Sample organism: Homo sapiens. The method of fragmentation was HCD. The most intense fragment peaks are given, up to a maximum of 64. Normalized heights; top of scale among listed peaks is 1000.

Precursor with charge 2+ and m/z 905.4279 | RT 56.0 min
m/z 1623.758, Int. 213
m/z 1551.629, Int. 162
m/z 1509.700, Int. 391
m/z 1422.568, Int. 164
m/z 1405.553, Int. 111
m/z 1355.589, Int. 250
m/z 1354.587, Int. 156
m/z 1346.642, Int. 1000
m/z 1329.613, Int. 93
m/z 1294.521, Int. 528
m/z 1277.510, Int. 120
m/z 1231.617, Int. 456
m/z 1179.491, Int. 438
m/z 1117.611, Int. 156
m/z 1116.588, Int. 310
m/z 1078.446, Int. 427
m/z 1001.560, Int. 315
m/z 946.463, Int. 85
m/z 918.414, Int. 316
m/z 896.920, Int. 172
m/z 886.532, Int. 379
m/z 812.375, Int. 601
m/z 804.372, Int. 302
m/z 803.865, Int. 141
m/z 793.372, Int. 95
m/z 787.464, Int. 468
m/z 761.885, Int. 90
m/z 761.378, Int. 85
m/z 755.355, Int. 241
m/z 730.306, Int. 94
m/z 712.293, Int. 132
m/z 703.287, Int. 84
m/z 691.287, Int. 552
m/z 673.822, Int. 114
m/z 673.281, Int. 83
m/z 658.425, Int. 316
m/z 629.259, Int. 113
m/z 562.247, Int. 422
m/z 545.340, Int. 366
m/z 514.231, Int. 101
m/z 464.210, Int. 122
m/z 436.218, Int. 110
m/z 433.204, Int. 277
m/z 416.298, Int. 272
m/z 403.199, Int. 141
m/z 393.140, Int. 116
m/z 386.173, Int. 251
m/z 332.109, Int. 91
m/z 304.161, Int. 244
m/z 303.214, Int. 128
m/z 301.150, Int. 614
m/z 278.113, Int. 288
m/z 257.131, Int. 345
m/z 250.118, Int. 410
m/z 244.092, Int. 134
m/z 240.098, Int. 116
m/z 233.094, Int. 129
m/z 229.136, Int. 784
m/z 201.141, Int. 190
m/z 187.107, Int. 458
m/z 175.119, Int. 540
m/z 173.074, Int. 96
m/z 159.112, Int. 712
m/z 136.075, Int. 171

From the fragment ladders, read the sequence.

The precursor appears at m/z 905.4279 with charge 2+; its neutral mass is 1808.841 Da.

The y-ion series, read from the C-terminus, with a start of 19.018 (water plus a proton):
y1 175.119: +156.101 = R
y2 303.214: +128.095 = K
y3 416.298: +113.084 = L/I
y4 545.340: +129.042 = E
y5 658.425: +113.085 = L/I
y6 787.464: +129.039 = E
y7 886.532: +99.068 = V
y8 1001.560: +115.028 = D
y9 1116.588: +115.028 = D
y10 1231.617: +115.029 = D
y11 1346.642: +115.025 = D
y12 1509.700: +163.058 = Y
y13 1623.758: +114.058 = N
From the last y ion up to MH+: 186.09 = possibly W, or S + V

The b ions, taken from the N-terminus, build up from a proton (1.007):
b2 187.107: +186.100 = possibly S + V
b3 301.150: +114.043 = N
b4 464.210: +163.060 = Y

So far the sequence reads [gap 186.100]NYDDDDVELELKR, with masses in place of the unread parts. Leu and Ile weigh the same, so both are written L.

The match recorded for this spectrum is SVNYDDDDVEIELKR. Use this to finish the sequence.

186.100 = SV (calculated 186.100)
Total: 1808.843 Da calculated, 1808.841 Da from the precursor.

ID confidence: very high, 99%
Fragment assignments:
136.075	Y immonium
159.112	a2
175.119	y1
187.107	b2
250.118	internal-NY-CO
278.113	internal-NY
301.150	b3
303.214	y2
393.140	internal-NYD
416.298	y3
436.218	a4
464.210	b4
545.340	y4
658.425	y5
673.822	y11++
755.355	y12++
787.464	y6
803.865	y13-NH3++
812.375	y13++
886.532	y7
896.920	precursor-NH3++
1001.560	y8
1116.588	y9
1231.617	y10
1329.613	y11-NH3
1346.642	y11
1509.700	y12
1623.758	y13